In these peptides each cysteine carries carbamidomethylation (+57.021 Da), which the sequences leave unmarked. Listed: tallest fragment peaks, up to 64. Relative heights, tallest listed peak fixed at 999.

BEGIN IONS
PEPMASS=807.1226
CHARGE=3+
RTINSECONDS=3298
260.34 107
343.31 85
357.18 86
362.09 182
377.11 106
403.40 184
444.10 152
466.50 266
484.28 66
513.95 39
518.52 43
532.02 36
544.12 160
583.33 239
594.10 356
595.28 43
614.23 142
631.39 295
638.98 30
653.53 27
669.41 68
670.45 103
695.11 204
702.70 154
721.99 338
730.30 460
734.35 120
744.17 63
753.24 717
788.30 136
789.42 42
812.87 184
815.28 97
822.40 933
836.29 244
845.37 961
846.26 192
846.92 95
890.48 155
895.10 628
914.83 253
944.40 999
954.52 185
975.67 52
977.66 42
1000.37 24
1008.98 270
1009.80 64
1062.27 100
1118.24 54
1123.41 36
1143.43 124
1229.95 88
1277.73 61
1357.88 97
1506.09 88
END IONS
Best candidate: SSDIEVVAINDLTSPALLAHLLK
How sure: 90%
Competing matches: none
Modifications: none | Theoretical neutral mass: 2418.3370 Da | Precursor error: +3.7 ppm | Bond coverage: 10 of 22 | Protein match: Glyceraldehyde-3-phosphate dehydrogenase (gapB, F9UM10) | Protein positions: 28-50 | Taxon: Lactiplantibacillus plantarum | Precursor neutral mass: 2418.346 Da | Residues whose order the peaks leave open: D3-I4, A8-I9, N10-D11, L12-T13, P15-L21, L22-K23
Fragment annotation: 260.34 [y2]; 403.40 [b4]; 532.02 [y10++]; 631.39 [b6]; 638.98 [y12++]; 670.45 [b13-H2O++]; 730.30 [b7]; 753.24 [y14++]; 845.37 [y16++]; 895.10 [y17++]; 914.83 [b9]; 944.40 [y18++]; 975.67 [y9]; 1000.37 [y19-H2O++]; 1008.98 [y19++]; 1123.41 [y21++]; 1143.43 [b11]; 1357.88 [b13]; 1506.09 [y14]

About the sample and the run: This one is from Lactiplantibacillus plantarum WCFS1. Conditions of this sample: strain: WCFS1; material: culture supernatant proteins; medium: chemically defined medium; extract: TCA precipitation, SDS-PAGE gel slices; genotype: lgt deletion mutant; fraction: gel slice 2. Enzyme: trypsin. MS instrument: LTQ Orbitrap | fragmentation: CID. Fragment m/z values are accurate only to about 0.5.